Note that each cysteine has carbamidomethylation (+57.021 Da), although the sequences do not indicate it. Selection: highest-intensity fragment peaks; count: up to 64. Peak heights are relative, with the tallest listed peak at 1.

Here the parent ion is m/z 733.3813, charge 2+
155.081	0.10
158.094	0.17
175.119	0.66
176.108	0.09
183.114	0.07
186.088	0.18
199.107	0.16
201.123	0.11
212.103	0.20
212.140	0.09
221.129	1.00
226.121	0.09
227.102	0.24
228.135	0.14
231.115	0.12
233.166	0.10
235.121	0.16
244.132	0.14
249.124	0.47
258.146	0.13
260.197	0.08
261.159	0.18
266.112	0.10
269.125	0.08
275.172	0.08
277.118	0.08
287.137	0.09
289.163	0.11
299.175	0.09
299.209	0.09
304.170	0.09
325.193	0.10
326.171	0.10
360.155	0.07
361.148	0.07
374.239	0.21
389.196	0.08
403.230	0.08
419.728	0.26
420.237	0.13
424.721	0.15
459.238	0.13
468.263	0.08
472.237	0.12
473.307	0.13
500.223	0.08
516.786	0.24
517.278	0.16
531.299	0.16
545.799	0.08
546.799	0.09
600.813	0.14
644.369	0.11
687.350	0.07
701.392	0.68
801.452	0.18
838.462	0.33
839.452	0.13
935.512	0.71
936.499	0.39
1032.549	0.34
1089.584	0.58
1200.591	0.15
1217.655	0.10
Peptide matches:
- NPYRSLVAEFNR | 90%
Chemical formula: C65H100N20O19
Monoisotopic mass: 1464.7474 Da
Precursor error: +0.5 ppm
From protein: Sialate:O-sulfotransferase 1 (WSCD1, Q658N2)
Protein positions: 430-441
Precursor neutral mass: 1464.748 Da
Peaks accounted for:
155.081	0.10 <?>
158.094	0.17 <y1-NH3>
175.119	0.66 <y1>
176.108	0.09 <?>
183.114	0.07 <?>
186.088	0.18 <?>
199.107	0.16 <?>
201.123	0.11 <?>
212.103	0.20 <b2>
212.140	0.09 <?>
221.129	1.00 <?>
226.121	0.09 <?>
227.102	0.24 <?>
228.135	0.14 <?>
231.115	0.12 <?>
233.166	0.10 <?>
235.121	0.16 <?>
244.132	0.14 <?>
249.124	0.47 <?>
258.146	0.13 <?>
260.197	0.08 <?>
261.159	0.18 <?>
266.112	0.10 <?>
269.125	0.08 <?>
275.172	0.08 <?>
277.118	0.08 <?>
287.137	0.09 <?>
289.163	0.11 <y2>
299.175	0.09 <?>
299.209	0.09 <?>
304.170	0.09 <?>
325.193	0.10 <?>
326.171	0.10 <?>
360.155	0.07 <?>
361.148	0.07 <?>
374.239	0.21 <?>
389.196	0.08 <?>
403.230	0.08 <?>
419.728	0.26 <?>
420.237	0.13 <?>
424.721	0.15 <?>
459.238	0.13 <y8-H2O++>
468.263	0.08 <?>
472.237	0.12 <?>
473.307	0.13 <?>
500.223	0.08 <?>
516.786	0.24 <?>
517.278	0.16 <?>
531.299	0.16 <?>
545.799	0.08 <?>
546.799	0.09 <?>
600.813	0.14 <?>
644.369	0.11 <?>
687.350	0.07 <?>
701.392	0.68 <?>
801.452	0.18 <?>
838.462	0.33 <?>
839.452	0.13 <?>
935.512	0.71 <y8>
936.499	0.39 <?>
1032.549	0.34 <?>
1089.584	0.58 <?>
1200.591	0.15 <?>
1217.655	0.10 <?>

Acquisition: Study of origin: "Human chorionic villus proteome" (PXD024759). The sample comes from Homo sapiens. Sample details: material: chorionic villus. Proteins were subjected to digestion with trypsin. Instrument: Q Exactive.